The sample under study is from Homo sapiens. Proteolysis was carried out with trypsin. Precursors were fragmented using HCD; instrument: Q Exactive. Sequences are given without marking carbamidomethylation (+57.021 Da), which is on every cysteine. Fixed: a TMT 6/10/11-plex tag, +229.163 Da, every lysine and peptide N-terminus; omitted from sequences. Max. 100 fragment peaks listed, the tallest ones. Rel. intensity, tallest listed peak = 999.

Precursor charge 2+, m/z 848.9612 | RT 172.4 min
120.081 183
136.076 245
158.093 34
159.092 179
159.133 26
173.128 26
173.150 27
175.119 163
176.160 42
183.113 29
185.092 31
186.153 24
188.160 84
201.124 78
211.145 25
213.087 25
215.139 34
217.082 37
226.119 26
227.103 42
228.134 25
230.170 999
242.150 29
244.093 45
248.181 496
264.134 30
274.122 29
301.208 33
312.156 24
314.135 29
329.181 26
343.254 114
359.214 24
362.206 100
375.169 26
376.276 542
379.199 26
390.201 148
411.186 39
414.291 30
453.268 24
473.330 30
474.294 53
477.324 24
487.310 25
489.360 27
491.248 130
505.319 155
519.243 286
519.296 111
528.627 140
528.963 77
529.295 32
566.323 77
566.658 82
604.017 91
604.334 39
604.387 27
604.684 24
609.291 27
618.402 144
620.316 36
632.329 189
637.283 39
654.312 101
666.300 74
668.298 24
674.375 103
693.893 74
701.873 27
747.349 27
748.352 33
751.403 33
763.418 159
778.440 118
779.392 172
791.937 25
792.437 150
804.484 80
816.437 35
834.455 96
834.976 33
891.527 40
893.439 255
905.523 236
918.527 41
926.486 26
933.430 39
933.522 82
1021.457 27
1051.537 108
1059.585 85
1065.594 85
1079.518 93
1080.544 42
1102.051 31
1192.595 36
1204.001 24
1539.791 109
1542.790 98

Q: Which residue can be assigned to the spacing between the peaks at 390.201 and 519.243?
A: The spacing of 129.042 matches glutamate (E), whose residue mass is 129.043.

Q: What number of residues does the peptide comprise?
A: The peptide is 9 residues long.

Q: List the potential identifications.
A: {"CELFNWLEK": "99%"}

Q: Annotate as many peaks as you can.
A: 230.170 is tag ion, 376.276 is y1, 519.243 is b2, 893.439 is b5, 632.329 is b3, 120.081 is imm F, 159.092 is imm W, 779.392 is b4, 505.319 is y2, 390.201 is b1, 618.402 is y3, 491.248 is a2, 362.206 is a1, 1079.518 is b6, 1065.594 is y6, 804.484 is y4, 918.527 is y5, 604.334 is a3, 1192.595 is b7, 751.403 is a4, 487.310 is y2-H2O